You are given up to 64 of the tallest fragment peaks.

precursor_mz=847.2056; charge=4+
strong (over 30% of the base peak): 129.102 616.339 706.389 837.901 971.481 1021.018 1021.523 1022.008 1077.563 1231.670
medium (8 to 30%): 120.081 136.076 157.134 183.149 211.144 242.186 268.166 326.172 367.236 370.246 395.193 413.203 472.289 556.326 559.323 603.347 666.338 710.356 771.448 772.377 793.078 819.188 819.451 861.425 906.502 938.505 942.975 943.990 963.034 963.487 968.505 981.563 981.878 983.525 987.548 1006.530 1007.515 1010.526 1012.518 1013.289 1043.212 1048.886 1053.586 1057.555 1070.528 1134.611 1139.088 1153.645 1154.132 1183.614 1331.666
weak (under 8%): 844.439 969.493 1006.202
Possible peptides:
  IKQINEALAKYGIGSIEEAEQLCLSKGINPR - very likely, 90%
Elemental formula: C148H249N41O47S; Theoretical neutral mass: 3384.8075 Da; Precursor mass error: -4.2 ppm; Share of listed intensity explained: 16%; Cleavages seen: 9 of 30; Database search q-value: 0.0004; Protein's organism: Akkermansia muciniphila; Precursor neutral mass: 3384.793 Da
Fragment assignments: b17-NH3^2+ = 906.502, y29^3+ = 1048.886, b19-NH3^2+ = 1006.530, y20^2+ = 1057.555, y18-H2O^2+ = 963.487, b2 = 242.186, y21^2+ = 1139.088, y5 = 556.326, y9 = 987.548, y7 = 771.448, imm Y = 136.076, y17^2+ = 943.990, b21-H2O^2+ = 1134.611, b3 = 370.246, y27^3+ = 968.505, y28^3+ = 1006.202
Probably co-isolated: VGRGFATGDENKVPDMPIGVIPIDSIFSPVTR, 4+, precursor 846.95. Ions: y4 = 472.289, y5 = 559.323, y6 = 706.389, b9 = 861.425, y11 = 1231.670

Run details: Sample from Akkermansia muciniphila ATCC BAA-835. Experimental condition: strain: MucT (ATCC BAA-835); material: cells; medium: basal medium; treatment: vehicle control; time: 12 h. The peptides result from digestion with trypsin. Measured on Orbitrap Exploris 480 (HCD).